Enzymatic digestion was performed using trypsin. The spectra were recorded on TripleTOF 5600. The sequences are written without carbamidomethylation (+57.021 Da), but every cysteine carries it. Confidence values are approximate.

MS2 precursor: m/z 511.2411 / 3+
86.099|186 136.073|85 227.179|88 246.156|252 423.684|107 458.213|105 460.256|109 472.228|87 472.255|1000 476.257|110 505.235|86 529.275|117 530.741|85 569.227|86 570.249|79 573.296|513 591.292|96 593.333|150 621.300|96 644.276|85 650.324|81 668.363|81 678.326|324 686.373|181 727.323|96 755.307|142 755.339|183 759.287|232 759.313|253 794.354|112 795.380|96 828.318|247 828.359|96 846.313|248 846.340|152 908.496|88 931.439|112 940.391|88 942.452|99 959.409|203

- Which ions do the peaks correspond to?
  246.156 → y2+ +AR
472.255 → y4+ +PE
573.296 → y5+ +T
686.373 → y6+ +L
644.276 → b5+
759.313 → b6+ +D
846.340 → b7+ +S
959.409 → b8+ +L
530.741 → b9++ +T
668.363 → y6-H2O+
828.318 → b7-H2O+
570.249 → b10-H2O++
505.235 → parent-H2O+++
86.099 → immonium L/I

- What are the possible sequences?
  1) DRGEWDSLTPEAR (0.99)

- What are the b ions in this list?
  b5, b6, b7, b8 and b9.

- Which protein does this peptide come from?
  Ubiquitin conjugation factor E4 A (UBE4A, Q14139), residues 817 to 829.

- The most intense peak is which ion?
  Identity of m/z 472.255: y4+ - the last 4 residues (PEAR), charge 1+.

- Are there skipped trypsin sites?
  It contains 1, located after R2.